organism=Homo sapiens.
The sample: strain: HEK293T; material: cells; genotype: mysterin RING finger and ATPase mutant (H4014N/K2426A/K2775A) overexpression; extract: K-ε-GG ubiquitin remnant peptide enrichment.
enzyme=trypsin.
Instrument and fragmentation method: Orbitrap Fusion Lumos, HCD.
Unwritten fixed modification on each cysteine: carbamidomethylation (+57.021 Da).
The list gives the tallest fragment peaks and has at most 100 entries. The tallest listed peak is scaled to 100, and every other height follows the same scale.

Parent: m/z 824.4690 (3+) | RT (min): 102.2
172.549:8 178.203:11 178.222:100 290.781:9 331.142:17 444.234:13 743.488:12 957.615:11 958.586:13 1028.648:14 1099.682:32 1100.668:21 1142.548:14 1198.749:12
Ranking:
1. IGCLLSGGLDSSLVAATLLK[GG]QLK	good
Mods: a diglycine remnant of ubiquitin on K20
Monoisotopic mass: 2470.3829 Da
Mass error: +0.9 ppm
Neutral mass: 2470.385 Da
Order taken from the database: I1-C3, L5-L13, T17-L18, L19-K23
Fragment matches: 331.142 b3; 444.234 b4; 743.488 y5; 957.615 y7; 1028.648 y8; 1099.682 y9; 1142.548 b12-H2O; 1198.749 y10